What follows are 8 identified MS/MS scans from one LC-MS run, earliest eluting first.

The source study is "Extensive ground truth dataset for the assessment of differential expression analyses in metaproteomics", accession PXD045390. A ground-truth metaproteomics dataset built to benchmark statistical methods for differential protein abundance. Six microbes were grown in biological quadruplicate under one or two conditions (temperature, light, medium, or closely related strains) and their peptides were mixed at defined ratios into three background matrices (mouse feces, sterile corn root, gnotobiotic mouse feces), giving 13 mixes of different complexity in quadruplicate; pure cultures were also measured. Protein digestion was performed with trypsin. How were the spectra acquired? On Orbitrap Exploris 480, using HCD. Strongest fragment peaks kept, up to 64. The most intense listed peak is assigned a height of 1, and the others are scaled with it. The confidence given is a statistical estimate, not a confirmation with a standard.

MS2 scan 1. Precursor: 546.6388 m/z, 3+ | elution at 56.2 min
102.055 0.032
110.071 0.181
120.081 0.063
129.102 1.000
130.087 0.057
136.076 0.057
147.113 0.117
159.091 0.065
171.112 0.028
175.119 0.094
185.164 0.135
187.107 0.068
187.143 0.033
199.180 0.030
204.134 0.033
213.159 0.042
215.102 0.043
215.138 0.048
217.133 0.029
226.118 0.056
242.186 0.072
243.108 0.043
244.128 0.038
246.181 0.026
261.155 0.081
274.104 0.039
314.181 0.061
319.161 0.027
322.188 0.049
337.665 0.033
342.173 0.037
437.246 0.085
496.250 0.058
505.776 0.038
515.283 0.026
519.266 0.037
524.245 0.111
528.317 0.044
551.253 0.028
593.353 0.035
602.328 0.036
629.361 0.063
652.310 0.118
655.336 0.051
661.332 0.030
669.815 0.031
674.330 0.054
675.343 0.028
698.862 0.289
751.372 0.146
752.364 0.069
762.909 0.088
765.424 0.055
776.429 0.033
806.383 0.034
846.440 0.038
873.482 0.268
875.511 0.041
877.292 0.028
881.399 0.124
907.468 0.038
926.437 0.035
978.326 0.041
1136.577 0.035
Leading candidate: IKSGELHPFTGPINK
P(correct): 99%
Alternatives: n/a
Explained intensity: 54%; Measured neutral mass: 1636.895 Da; Order not shown by the fragments: S3-E5, G11-I13
Fragment matches:
102.055	imm. E
110.071	imm. H
120.081	imm. F
129.102	y1-H2O
130.087	y1-NH3
147.113	y1
242.186	b2
244.128	y2-NH3
261.155	y2
274.104	int(SGE)
437.246	y8++
505.776	y9++
515.283	b5
528.317	y5
629.361	y6
698.862	y13++
762.909	y14++
765.424	b7
776.429	y7
873.482	y8

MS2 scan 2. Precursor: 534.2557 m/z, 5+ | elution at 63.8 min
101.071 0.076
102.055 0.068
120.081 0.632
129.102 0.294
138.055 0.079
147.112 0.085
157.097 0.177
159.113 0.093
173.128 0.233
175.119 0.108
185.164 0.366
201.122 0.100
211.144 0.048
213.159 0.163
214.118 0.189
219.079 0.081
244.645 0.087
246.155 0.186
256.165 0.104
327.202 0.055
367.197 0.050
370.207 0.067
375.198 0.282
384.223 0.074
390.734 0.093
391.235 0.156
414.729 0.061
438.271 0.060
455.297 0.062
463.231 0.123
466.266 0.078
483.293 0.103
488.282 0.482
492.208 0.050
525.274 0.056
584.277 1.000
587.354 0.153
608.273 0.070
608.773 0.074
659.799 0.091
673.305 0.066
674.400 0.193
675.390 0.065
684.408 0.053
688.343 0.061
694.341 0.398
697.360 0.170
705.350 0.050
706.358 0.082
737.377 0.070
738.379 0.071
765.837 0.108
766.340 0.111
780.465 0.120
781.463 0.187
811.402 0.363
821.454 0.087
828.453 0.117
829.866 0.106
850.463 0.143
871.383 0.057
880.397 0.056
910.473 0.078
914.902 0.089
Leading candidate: SIVC[+57.0215]HRPDHESPDQTSFSVIEAR
P(correct): 99%
Alternatives: n/a
Explained intensity: 33%; Measured neutral mass: 2666.242 Da; Order not shown by the fragments: S1-I2, V3-S11, P12-D13, F17-S18
Fragment matches:
101.071	imm. Q
102.055	imm. E
120.081	imm. F
173.128	a2
175.119	y1
201.122	b2
244.645	y4++
246.155	y2
375.198	y3
488.282	y4
587.354	y5
659.799	b11++
765.837	b13++
766.340	b13++ iso1
821.454	y7
829.866	b14++
871.383	b15-H2O++
880.397	b15++
914.902	b16-H2O++

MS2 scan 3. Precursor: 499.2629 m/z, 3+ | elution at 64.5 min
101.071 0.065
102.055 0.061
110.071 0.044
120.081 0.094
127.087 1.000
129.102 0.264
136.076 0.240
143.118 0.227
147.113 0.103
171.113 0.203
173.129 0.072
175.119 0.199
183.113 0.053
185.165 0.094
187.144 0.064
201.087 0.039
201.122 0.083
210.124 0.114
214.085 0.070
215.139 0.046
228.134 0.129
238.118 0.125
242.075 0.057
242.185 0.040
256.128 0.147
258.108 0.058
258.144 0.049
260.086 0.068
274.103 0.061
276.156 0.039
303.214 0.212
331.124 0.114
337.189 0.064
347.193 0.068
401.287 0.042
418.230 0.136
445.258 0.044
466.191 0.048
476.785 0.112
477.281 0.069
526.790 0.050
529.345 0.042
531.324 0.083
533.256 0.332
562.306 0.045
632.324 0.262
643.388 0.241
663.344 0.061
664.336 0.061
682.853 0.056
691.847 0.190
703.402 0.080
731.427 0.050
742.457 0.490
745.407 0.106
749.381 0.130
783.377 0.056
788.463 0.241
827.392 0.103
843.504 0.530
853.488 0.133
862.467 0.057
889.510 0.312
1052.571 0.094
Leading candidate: IGSDAYTGSLLDKR
P(correct): 99%
Alternatives: n/a
Explained intensity: 30%; Measured neutral mass: 1494.767 Da; Order not shown by the fragments: G8-L10, L11-D12
Fragment matches:
136.076	imm. Y
143.118	a2
171.113	b2
175.119	y1
242.075	int(GSD-H2O)
258.144	b3
260.086	int(GSD)
274.103	int(SDA)
303.214	y2
331.124	int(GSDA)
445.258	y8++
526.790	y9++
531.324	y4
562.306	y10++
663.344	y12++
691.847	y13++
788.463	y7
889.510	y8
1052.571	y9

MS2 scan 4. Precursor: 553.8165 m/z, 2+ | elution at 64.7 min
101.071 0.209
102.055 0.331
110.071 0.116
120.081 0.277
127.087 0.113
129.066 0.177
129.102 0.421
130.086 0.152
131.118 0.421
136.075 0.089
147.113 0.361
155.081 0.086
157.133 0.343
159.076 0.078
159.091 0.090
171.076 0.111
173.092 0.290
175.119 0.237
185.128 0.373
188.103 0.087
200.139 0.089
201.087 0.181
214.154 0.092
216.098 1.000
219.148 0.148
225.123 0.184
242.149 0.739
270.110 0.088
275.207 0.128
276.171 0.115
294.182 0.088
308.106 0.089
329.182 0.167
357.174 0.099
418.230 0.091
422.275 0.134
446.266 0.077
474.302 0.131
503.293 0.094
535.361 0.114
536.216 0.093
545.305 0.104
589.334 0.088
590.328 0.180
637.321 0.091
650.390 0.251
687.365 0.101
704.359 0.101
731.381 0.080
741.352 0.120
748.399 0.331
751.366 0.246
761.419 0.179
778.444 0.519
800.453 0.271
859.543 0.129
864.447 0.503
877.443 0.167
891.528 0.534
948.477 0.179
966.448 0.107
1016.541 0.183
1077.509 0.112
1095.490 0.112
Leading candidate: TNIQDIFKK
P(correct): 99%
Alternatives: n/a
Explained intensity: 38%; Measured neutral mass: 1105.618 Da; Order not shown by the fragments: none
Fragment matches:
101.071	imm. Q
120.081	imm. F
129.102	y1-H2O
130.086	y1-NH3
147.113	y1
188.103	a2
216.098	b2
275.207	y2
329.182	b3
357.174	int(IQD)
422.275	y3
446.266	y7++
503.293	y8++
535.361	y4
545.305	parent-NH3++
650.390	y5
761.419	y6-NH3
778.444	y6
891.528	y7
Apparently also in the isolation window: AEQVHEFDDDSVLR, charge 3, m/z 553.93; its peaks: y1 175.119, b2 201.087, y4 474.302, y6 704.359, y8 966.448, y9 1095.490

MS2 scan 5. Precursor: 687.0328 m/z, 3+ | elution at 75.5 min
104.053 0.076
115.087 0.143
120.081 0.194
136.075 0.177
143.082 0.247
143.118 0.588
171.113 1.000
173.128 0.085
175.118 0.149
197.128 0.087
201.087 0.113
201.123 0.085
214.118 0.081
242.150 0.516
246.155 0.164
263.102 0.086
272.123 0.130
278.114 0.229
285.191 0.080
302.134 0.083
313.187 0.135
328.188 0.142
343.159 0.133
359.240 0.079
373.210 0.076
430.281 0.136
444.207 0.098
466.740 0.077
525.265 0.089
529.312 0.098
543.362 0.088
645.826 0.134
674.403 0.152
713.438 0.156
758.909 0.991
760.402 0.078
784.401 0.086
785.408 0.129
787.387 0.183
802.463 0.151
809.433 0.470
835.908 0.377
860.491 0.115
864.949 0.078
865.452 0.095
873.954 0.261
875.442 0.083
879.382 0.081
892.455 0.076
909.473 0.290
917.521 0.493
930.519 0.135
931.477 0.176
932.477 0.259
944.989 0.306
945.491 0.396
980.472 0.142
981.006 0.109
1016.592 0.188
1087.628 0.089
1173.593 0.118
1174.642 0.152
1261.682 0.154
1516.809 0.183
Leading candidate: VAAAETPSASSAVGFAIRPEK
P(correct): 99%
Alternatives: n/a
Explained intensity: 66%; Measured neutral mass: 2058.077 Da; Order not shown by the fragments: V1-A2, P7-A9, A16-I17, E20-K21
Fragment matches:
115.087	int(AA-CO)
120.081	imm. F
143.082	int(AA)
143.118	a2
171.113	b2
201.087	int(AE)
214.118	int(AAA)
242.150	b3
272.123	int(AAE)
285.191	a4
302.134	int(AET)
313.187	b4
343.159	int(AAAE)
373.210	y3
525.265	b6-H2O
529.312	y4
713.438	y6
758.909	y15++
809.433	y16++
860.491	y7
864.949	y17-H2O++
865.452	y17-NH3++
873.954	y17++
892.455	b19++
909.473	y18++
917.521	y8
944.989	y19++
945.491	y19++ iso1
1016.592	y9
1087.628	y10
1174.642	y11
1261.682	y12
1516.809	y15

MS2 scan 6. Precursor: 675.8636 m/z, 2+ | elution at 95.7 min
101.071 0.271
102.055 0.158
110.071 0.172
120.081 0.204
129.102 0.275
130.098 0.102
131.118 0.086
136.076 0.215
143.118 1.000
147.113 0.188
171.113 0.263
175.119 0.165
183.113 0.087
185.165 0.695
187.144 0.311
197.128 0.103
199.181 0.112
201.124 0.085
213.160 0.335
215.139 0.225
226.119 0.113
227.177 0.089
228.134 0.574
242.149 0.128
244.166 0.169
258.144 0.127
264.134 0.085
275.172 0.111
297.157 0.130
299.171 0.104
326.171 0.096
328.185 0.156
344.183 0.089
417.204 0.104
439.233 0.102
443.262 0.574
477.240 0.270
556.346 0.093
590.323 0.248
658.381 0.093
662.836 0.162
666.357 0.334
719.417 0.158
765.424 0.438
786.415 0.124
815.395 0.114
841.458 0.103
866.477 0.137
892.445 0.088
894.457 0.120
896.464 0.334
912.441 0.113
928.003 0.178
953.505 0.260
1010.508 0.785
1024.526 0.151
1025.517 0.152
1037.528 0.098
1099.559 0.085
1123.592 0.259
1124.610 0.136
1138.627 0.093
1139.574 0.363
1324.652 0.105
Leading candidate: AGVINMVNLTYR
P(correct): 99%
Alternatives: n/a
Explained intensity: 26%; Measured neutral mass: 1349.713 Da; Order not shown by the fragments: A1-V3, N8-L9, T10-Y11
Fragment matches:
101.071	a2
136.076	imm. Y
175.119	y1
228.134	b3
439.233	y3
666.357	y5
765.424	y6
896.464	y7
1010.508	y8
1123.592	y9

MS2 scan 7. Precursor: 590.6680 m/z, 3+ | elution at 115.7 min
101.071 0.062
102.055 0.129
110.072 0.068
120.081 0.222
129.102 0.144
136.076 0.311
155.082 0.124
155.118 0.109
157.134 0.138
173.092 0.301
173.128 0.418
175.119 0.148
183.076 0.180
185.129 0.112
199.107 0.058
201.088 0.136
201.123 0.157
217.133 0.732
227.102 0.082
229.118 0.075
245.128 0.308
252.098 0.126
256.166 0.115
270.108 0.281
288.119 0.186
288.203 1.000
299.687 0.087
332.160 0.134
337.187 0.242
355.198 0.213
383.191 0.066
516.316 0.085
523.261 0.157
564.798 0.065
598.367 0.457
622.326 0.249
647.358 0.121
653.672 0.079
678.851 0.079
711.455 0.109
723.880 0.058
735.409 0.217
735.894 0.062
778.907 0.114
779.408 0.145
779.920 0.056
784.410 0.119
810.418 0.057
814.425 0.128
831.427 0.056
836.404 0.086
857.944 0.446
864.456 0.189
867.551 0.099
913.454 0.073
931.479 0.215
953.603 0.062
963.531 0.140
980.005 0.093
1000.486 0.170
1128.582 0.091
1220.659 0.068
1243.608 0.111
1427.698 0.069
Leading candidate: LDIAAQYQGVIPVNIR
P(correct): 90%
Alternatives: n/a
Explained intensity: 23%; Measured neutral mass: 1768.982 Da; Order not shown by the fragments: L1-D2, I3-V10, P12-N14
Fragment matches:
101.071	imm. Q
136.076	imm. Y
175.119	y1
201.123	a2
229.118	b2
256.166	int(IAA)
288.203	y2
299.687	y5++
598.367	y5
711.455	y6
Apparently also in the isolation window: EASIPFSASLLDKSEHMLDLR, charge 4, m/z 590.56; its peaks: b2 201.088, b3 288.119, y4 516.316, y5 647.358, y6 784.410, y7 913.454, y8 1000.486, y9 1128.582, y10 1243.608

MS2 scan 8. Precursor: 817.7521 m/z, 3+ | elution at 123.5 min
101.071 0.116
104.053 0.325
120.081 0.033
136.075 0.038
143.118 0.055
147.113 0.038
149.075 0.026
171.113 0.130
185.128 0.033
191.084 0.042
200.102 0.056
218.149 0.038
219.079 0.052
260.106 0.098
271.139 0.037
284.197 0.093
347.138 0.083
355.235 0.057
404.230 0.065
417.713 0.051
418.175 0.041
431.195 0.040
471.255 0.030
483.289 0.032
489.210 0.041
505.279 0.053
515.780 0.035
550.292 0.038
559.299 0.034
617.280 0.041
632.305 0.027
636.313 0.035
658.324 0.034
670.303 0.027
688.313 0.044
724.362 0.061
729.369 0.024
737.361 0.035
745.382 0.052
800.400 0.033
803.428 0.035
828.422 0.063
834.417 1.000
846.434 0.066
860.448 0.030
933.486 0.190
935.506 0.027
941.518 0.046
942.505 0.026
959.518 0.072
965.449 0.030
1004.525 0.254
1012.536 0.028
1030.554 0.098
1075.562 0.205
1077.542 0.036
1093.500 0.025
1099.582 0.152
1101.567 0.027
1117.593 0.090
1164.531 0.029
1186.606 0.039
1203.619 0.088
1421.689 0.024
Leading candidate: VALAQDFTLASMQAAVPTMTWAK
P(correct): 99%
Alternatives: n/a
Explained intensity: 83%; Measured neutral mass: 2450.234 Da; Order not shown by the fragments: V1-A2, D6-F7
Fragment matches:
101.071	imm. Q
104.053	imm. M
120.081	imm. F
143.118	a2
147.113	y1
171.113	b2
185.128	int(AL)
191.084	int(SM-CO)
200.102	int(AQ)
218.149	y2
219.079	int(SM)
260.106	int(MQ)
271.139	int(QAA)
284.197	b3
347.138	int(SMQ)
355.235	b4
404.230	y3
417.713	y7++
418.175	int(ASMQ)
431.195	int(PTMT)
483.289	b5
505.279	y4
636.313	y5
688.313	int(PTMTWA)
737.361	y6
745.382	b7
828.422	b8-H2O
834.417	y7
846.434	b8
933.486	y8
941.518	b9-H2O
959.518	b9
1004.525	y9
1030.554	b10
1075.562	y10
1099.582	b11-H2O
1117.593	b11
1203.619	y11
1421.689	y13